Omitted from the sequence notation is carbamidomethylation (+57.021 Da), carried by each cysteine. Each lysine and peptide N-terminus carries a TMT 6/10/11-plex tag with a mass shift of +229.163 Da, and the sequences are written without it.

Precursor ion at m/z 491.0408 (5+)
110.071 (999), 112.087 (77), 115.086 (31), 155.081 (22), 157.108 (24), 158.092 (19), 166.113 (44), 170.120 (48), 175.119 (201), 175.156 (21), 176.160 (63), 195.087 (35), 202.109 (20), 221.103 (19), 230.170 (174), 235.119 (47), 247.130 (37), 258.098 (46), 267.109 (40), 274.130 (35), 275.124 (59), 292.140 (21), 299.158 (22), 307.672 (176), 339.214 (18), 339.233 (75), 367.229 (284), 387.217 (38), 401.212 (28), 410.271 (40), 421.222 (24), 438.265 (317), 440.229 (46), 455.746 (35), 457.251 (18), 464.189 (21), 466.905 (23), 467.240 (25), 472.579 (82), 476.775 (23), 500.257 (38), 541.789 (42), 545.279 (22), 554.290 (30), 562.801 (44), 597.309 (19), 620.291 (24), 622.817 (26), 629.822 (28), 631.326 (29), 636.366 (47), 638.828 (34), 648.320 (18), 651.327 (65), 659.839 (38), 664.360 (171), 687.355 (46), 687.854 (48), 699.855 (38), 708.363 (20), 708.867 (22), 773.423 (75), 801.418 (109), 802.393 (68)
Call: HAPEHHPGHGDRLS[+79.9663]PGERR - confident, 99%
Backbone bonds with an ion: 7 of 18; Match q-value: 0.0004; Protein: Ubiquitin carboxyl-terminal hydrolase 42 (USP42, Q9H9J4); Protein positions: 994-1012; Taxon: Homo sapiens; Measured neutral mass: 2450.168 Da; Order not fixed by the main ion series: P3-E4, H6-S14, P15-E17
Assigned peaks:
110.071 999 immonium H
112.087 77 immonium R-NH3
115.086 31 unassigned
155.081 22 internal PG
157.108 24 y1-H2O
158.092 19 y1-NH3
166.113 44 y2²⁺
170.120 48 unassigned
175.119 201 y1
175.156 21 unassigned
176.160 63 unassigned
195.087 35 internal GH
202.109 20 unassigned
221.103 19 unassigned
230.170 174 tag ion
235.119 47 internal HP
247.130 37 internal HH-CO
258.098 46 unassigned
267.109 40 internal EH
274.130 35 unassigned
275.124 59 internal HH
292.140 21 internal HPG
299.158 22 y5-NH3²⁺
307.672 176 y5²⁺
339.214 18 unassigned
339.233 75 a1
367.229 284 b1
387.217 38 unassigned
401.212 28 b5²⁺
410.271 40 a2
421.222 24 unassigned
438.265 317 b2
440.229 46 unassigned
455.746 35 unassigned
457.251 18 unassigned
464.189 21 internal PGHGD
466.905 23 unassigned
467.240 25 unassigned
472.579 82 unassigned
476.775 23 y8-H3PO4²⁺
500.257 38 y4-NH3
541.789 42 unassigned
545.279 22 unassigned
554.290 30 unassigned
562.801 44 y10-H3PO4²⁺
597.309 19 y5-NH3
620.291 24 internal PGHGDR
622.817 26 unassigned
629.822 28 unassigned
631.326 29 y11-H3PO4²⁺
636.366 47 a4
638.828 34 unassigned
648.320 18 unassigned
651.327 65 unassigned
659.839 38 y12-H3PO4²⁺
664.360 171 b4
687.355 46 unassigned
687.854 48 unassigned
699.855 38 unassigned
708.363 20 y13-H3PO4²⁺
708.867 22 y13-H3PO4²⁺ iso1
773.423 75 a5
801.418 109 b5
802.393 68 unassigned

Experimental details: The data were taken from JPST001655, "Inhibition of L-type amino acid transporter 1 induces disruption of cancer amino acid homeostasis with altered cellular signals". Sample origin: Homo sapiens. Recorded for this sample: material: biliary tract cancer cells; strain: KKU-055; time: 30 min; extract: Fe(III)-IMAC phosphopeptide enrichment. Peptides were generated by digestion with trypsin. Acquired on Q Exactive.